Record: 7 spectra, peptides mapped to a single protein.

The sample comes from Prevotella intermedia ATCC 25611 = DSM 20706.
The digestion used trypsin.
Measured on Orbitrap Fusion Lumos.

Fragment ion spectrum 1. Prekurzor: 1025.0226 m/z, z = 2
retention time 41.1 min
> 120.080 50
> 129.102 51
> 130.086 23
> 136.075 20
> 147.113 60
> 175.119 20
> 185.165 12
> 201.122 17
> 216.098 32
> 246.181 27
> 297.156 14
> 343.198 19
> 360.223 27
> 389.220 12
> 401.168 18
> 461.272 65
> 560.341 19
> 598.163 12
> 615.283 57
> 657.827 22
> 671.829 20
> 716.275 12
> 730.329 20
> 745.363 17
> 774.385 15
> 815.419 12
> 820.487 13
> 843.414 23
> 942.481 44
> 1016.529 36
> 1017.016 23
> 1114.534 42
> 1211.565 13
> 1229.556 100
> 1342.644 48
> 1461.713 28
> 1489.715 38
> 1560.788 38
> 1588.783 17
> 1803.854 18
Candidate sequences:
1. IGDRC[Carbamidomethyl]QLVGDDLFVTNVK, 0.99
Fragment matches: 1229.56 is b11 | 461.27 is y4 | 147.11 is y1 | 615.28 is b11^2+ | 129.10 is y1-H2O | 120.08 is imm F | 1342.64 is b12 | 942.48 is b8 | 1114.53 is b10 | 1560.79 is a14 | 1489.72 is b13 | 216.10 is int. TN | 1461.71 is a13 | 246.18 is y2 | 360.22 is y3 | 130.09 is y1-NH3 | 843.41 is b7 | 730.33 is b6 | 671.83 is b12^2+ | 343.20 is y3-NH3 | 560.34 is y5 | 401.17 is int. GDDL | 1803.85 is b16 | 201.12 is int. VT | 745.36 is b13^2+ | 1588.78 is b14 | 820.49 is y7 | 815.42 is a7

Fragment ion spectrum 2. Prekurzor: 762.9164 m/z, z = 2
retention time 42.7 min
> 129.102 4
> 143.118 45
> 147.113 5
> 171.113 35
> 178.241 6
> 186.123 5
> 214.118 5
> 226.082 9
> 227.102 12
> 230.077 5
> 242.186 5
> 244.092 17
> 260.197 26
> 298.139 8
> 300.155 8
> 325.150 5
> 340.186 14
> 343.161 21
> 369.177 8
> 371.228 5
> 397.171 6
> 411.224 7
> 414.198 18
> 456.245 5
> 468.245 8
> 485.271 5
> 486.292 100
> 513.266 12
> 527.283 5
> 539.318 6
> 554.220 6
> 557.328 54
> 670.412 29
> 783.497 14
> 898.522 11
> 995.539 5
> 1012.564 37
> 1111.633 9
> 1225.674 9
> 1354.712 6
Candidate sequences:
1. AVENVNDIIAPELK, 0.99
Fragment matches: 486.29 is y4 | 557.33 is y5 | 143.12 is a2 | 1012.56 is y9 | 171.11 is b2 | 670.41 is y6 | 260.20 is y2 | 343.16 is int. VEN | 414.20 is b4 | 244.09 is int. EN | 340.19 is int. PEL | 783.50 is y7 | 513.27 is b5 | 227.10 is int. PE | 898.52 is y8 | 226.08 is int. EN-H2O | 1111.63 is y10 | 1225.67 is y11 | 298.14 is int. APE | 300.16 is b3 | 411.22 is int. IAPE | 539.32 is y5-H2O | 1354.71 is y12 | 397.17 is b4-NH3 | 214.12 is int. NV | 186.12 is int. NV-CO | 147.11 is y1 | 485.27 is a5 | 995.54 is y9-NH3 | 230.08 is int. ND | 242.19 is y2-H2O | 456.25 is int. NDII | 371.23 is y3-H2O | 325.15 is int. VEN-H2O | 129.10 is y1-H2O

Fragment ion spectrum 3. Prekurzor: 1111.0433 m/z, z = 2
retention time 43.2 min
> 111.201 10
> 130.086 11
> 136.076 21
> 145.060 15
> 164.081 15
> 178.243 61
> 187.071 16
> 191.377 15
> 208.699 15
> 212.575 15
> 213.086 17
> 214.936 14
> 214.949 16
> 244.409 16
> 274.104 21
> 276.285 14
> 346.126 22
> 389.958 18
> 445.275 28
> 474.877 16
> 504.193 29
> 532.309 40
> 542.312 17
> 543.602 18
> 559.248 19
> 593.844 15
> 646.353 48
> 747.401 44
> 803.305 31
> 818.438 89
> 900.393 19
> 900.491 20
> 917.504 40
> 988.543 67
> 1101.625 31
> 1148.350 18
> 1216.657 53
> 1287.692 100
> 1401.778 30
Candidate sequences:
1. SGETEDTTIADIAVATNSGQIK, 0.99
Fragment matches: 1287.69 is y13 | 818.44 is y8 | 988.54 is y10 | 1216.66 is y12 | 646.35 is y6 | 747.40 is y7 | 532.31 is y5 | 917.50 is y9 | 803.31 is b8-H2O | 1101.63 is y11 | 504.19 is b5 | 445.28 is y4 | 346.13 is int. TED | 274.10 is b3 | 542.31 is y11-H2O^2+ | 187.07 is int. GE | 145.06 is b2 | 130.09 is y1-NH3

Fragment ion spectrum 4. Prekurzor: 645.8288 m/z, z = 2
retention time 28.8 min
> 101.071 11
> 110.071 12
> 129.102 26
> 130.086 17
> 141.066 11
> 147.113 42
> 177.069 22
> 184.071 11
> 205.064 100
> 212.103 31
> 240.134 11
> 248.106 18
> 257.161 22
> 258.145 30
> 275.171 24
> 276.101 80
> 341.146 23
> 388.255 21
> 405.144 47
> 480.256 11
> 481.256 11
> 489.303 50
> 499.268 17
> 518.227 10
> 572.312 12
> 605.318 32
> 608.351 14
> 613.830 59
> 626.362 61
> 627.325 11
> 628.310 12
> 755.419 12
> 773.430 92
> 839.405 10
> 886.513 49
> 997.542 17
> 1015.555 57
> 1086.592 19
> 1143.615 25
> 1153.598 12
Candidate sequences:
1. M[Oxidation]GAEIFHTLQK, 0.99
Fragment matches: 205.06 is b2 | 773.43 is y6 | 276.10 is b3 | 626.36 is y5 | 613.83 is precursor-CH4SO^2+ | 1015.56 is y8 | 489.30 is y4 | 886.51 is y7 | 405.14 is b4 | 147.11 is y1 | 212.10 is b3-CH4SO | 258.15 is y2-NH3 | 129.10 is y1-H2O | 1143.62 is y10 | 275.17 is y2 | 341.15 is b4-CH4SO | 257.16 is y2-H2O | 177.07 is a2 | 388.26 is y3 | 1086.59 is y9 | 248.11 is a3 | 130.09 is y1-NH3 | 499.27 is int. IFHT | 997.54 is y8-H2O | 608.35 is y5-H2O | 755.42 is y6-H2O | 572.31 is y10^2+ | 110.07 is imm H | 101.07 is imm Q | 141.07 is b2-CH4SO | 480.26 is int. HTLQ | 839.41 is b8-CH4SO | 518.23 is b5

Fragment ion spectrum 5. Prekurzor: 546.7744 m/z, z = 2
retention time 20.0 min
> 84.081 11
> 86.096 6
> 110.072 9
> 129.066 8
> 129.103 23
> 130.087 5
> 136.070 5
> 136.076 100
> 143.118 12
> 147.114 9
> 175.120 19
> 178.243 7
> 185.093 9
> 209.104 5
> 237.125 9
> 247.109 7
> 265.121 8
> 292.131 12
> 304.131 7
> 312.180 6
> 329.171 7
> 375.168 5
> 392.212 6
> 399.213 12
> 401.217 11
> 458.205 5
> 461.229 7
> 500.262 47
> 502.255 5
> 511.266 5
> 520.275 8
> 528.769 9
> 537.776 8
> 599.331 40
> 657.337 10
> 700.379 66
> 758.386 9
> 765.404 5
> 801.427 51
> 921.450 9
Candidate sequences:
1. AGYTTVTSHR, 0.99
Fragment matches: 136.08 is imm Y | 700.38 is y6 | 801.43 is y7 | 500.26 is y4 | 599.33 is y5 | 175.12 is y1 | 292.13 is b3 | 399.21 is y3 | 401.22 is y7^2+ | 237.13 is int. YT-CO | 110.07 is imm H | 265.12 is int. YT | 129.07 is b2 | 537.78 is precursor-H2O^2+ | 247.11 is int. YT-H2O | 392.21 is y7-H2O^2+ | 312.18 is y2 | 502.26 is y9-H2O^2+ | 511.27 is y9^2+ | 375.17 is b4-H2O

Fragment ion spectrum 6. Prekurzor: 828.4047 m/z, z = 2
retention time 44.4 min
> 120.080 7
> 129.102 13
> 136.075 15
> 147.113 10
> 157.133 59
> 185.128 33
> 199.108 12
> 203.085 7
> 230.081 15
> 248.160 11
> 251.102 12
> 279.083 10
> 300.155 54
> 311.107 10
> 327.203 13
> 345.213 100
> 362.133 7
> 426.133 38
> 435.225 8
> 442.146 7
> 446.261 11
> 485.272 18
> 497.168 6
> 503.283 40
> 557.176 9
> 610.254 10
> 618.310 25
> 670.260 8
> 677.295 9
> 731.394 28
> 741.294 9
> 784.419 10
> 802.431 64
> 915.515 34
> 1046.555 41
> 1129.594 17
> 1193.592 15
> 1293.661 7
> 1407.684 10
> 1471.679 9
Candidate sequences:
1. AIDYM[Oxidation]MLALDGTPTK, 0.99
Fragment matches: 345.21 is y3 | 802.43 is y8 | 157.13 is a2 | 300.16 is b3 | 1046.56 is y10 | 503.28 is y5 | 426.13 is int. DYM[Oxidation] | 915.52 is y9 | 185.13 is b2 | 731.39 is y7 | 618.31 is y6 | 485.27 is y5-H2O | 1129.59 is y11-CH4SO | 136.08 is imm Y | 1193.59 is y11 | 129.10 is y1-H2O | 327.20 is y3-H2O | 199.11 is int. TP | 446.26 is y4 | 248.16 is y2 | 279.08 is int. M[Oxidation]M | 147.11 is y1 | 1407.68 is y13-CH4SO | 311.11 is int. YM[Oxidation] | 784.42 is y8-H2O | 610.25 is b5 | 677.30 is b6-CH4SO | 741.29 is b6 | 1471.68 is y13 | 557.18 is int. DYM[Oxidation]M | 442.15 is int. YM[Oxidation]M

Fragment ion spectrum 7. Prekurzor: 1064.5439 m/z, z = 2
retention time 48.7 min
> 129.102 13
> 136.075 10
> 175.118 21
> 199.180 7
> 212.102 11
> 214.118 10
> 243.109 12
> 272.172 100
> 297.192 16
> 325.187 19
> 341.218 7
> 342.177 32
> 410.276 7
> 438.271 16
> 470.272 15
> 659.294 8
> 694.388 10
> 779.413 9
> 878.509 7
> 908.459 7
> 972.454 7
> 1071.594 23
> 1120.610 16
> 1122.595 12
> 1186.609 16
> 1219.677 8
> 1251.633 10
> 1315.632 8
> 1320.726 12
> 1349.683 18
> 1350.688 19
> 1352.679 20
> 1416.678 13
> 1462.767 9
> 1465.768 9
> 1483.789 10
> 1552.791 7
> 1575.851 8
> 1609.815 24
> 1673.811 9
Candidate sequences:
1. VNQIGSLTETLEAIEM[Oxidation]AHR, 0.90
Fragment matches: 342.18 is b3 | 1609.82 is y15-CH4SO | 175.12 is y1 | 1352.68 is y12-CH4SO | 1416.68 is y12 | 1122.60 is y10-CH4SO | 694.39 is b7-H2O | 214.12 is b2 | 1251.63 is y11-CH4SO | 1673.81 is y15 | 779.41 is y7-CH4SO | 1465.77 is y13-CH4SO | 1315.63 is y11 | 659.29 is y5 | 908.46 is y8-CH4SO | 972.45 is y8 | 1552.79 is y14-CH4SO
Probably co-isolated: LLNSSEYTVNQALGYVSLR, 2+, precursor 1064.06. Ions: 341.22 is b3 | 878.51 is y8 | 1120.61 is y10 | 1219.68 is y11 | 1320.73 is y12 | 1483.79 is y13

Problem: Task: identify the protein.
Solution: Enolase (eno, A0A2A6EF08).

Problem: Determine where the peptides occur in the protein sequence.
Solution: AVENVNDIIAPELK (66-79), AIDYMMLALDGTPTK (88-102), MGAEIFHTLQK (180-190), IGDRCQLVGDDLFVTNVK (315-332), VNQIGSLTETLEAIEMAHR (350-368), AGYTTVTSHR (369-378), SGETEDTTIADIAVATNSGQIK (379-400).

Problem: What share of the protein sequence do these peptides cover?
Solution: Together they cover 109 out of 435 residues (25%).